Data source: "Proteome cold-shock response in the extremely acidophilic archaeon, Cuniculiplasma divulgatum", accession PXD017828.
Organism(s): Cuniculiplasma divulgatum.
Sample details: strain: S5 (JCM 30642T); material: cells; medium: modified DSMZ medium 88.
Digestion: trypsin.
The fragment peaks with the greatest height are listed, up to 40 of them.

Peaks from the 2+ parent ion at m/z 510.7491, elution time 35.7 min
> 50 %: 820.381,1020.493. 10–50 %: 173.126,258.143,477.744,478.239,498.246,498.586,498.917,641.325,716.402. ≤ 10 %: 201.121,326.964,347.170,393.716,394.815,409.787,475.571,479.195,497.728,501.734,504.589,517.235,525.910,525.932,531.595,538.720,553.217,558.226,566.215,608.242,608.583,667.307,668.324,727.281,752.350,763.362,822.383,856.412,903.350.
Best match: TVGSITDDGR
Conf.: 90%
Elemental formula: C40H69N13O18
Calculated mass: 1019.4884 Da
Cleavages seen: 3 of 9
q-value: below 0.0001
Residues the ladder does not order: T1-V2, S4-D7, D8-R10
Fragment assignments:
- 347.170: y3
- 763.362: y7
- 820.381: y8
- 201.121: b2
- 258.143: b3
- 173.126: a2
- 1020.493: precursor